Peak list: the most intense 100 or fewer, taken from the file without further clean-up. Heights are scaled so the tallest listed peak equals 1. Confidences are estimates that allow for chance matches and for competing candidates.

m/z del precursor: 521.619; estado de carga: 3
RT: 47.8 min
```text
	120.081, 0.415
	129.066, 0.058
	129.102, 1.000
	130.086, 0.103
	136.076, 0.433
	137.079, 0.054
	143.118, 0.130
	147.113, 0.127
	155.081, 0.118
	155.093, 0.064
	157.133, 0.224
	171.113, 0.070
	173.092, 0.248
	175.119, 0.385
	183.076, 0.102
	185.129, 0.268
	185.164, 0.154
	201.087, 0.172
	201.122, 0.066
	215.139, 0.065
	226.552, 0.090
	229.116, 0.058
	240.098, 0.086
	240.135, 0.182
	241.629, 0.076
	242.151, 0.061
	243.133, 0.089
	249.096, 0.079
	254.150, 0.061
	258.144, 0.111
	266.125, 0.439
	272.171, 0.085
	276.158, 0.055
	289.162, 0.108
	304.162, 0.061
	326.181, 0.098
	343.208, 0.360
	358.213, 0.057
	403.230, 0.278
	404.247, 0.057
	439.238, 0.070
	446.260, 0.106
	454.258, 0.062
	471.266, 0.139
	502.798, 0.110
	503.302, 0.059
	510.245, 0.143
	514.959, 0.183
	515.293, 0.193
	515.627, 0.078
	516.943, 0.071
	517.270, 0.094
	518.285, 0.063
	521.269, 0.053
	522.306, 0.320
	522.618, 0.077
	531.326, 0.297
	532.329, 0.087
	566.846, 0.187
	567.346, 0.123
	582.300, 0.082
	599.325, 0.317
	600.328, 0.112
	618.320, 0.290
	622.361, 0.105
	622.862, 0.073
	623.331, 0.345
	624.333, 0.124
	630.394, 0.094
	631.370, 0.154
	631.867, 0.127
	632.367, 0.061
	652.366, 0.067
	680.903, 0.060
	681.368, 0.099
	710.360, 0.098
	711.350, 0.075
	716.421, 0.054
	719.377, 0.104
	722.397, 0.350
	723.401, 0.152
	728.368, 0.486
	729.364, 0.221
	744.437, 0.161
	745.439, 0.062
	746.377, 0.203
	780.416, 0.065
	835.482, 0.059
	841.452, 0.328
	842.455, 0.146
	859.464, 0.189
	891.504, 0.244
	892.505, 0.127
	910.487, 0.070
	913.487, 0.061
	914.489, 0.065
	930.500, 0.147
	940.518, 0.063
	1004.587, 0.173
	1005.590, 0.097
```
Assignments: y(1)+ (175.119) | y(3)+ (343.208) | y(4)+ (471.266) | y(5)+ (599.325) | y(6)+ (728.368) | y(7)+ (841.452) | y(8)+ (940.518) | b(2)+ (266.125) | b(4)+ (510.245) | b(5)+ (623.331) | b(6)+ (722.397) | b(7)+ (835.482) | y(3)-NH3+ (326.181) | y(5)-NH3+ (582.300) | y(6)-H2O+ (710.360) | b(2)-NH3+ (249.096) | int PFL (358.213) | imm(F) (120.081) | y(5)+ iso1 (600.328) | b(5)+ iso1 (624.333) | b(6)+ iso1 (723.401) | y(7)+ iso1 (842.455)
Proposed peptide: HQPFLVIEQQPAR - high
PTMs: none
Protein match: Beta-galactosidase (Ferpe_0848, H9UBS1)
Residues: 288-300
Taxon: Fervidobacterium pennivorans
Neutral mass: 1561.835 Da
Probably co-isolated: EAVEKLFNVKVER/3 at m/z 520.97, with b(2)+ (201.087) | y(2)+ (304.162) | y(3)+ (403.230) | y(4)+ (531.326) | y(5)+ (630.394) | y(6)+ (744.437) | y(7)+ (891.504) | y(8)+ (1004.587)

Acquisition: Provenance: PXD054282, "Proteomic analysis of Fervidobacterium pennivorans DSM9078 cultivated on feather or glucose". Sample: Fervidobacterium pennivorans DSM 9078. Recorded for this sample: strain: DSM 9078; genome: CP003260. Protease for the digest: trypsin. What were the spectra measured on? Orbitrap Exploris 480.